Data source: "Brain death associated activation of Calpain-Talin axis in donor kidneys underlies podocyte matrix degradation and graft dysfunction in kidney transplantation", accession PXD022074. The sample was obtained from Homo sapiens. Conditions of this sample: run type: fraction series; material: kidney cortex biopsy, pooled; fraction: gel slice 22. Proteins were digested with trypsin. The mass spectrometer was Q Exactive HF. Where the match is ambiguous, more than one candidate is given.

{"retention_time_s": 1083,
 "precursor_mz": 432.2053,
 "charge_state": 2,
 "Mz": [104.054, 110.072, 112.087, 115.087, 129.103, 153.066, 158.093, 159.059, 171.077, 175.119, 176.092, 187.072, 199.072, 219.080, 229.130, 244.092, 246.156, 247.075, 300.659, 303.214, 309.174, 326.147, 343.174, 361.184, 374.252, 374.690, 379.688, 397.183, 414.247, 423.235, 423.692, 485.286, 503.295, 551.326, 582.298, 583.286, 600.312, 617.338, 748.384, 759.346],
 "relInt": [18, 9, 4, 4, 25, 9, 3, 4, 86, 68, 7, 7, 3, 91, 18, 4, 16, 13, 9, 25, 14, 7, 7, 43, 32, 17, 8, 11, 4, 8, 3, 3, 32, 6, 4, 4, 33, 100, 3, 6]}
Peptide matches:
#1 DMNEAKR, 99%
Molecular formula: C33H58N12O13S; Theoretical neutral mass: 862.3967 Da; Precursor error: -0.8 ppm; Backbone bonds with an ion: 6 of 6; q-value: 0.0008; Source protein: NADH dehydrogenase [ubiquinone] 1 alpha subcomplex subunit 6 (NDUFA6, P56556); Position in protein: 24-30; Precursor neutral mass: 862.396 Da
Peak identities: 175.119 y1, 303.214 y2, 374.252 y3, 503.295 y4, 617.338 y5, 309.174 y5++, 748.384 y6, 374.690 y6++, 247.075 b2, 158.093 y1-NH3, 485.286 y4-H2O, 600.312 y5-NH3, 300.659 y5-NH3++, 219.080 a2, 423.692 parent-NH3++, 244.092 int(NE), 104.054 M immonium, 112.087 R-NH3 immonium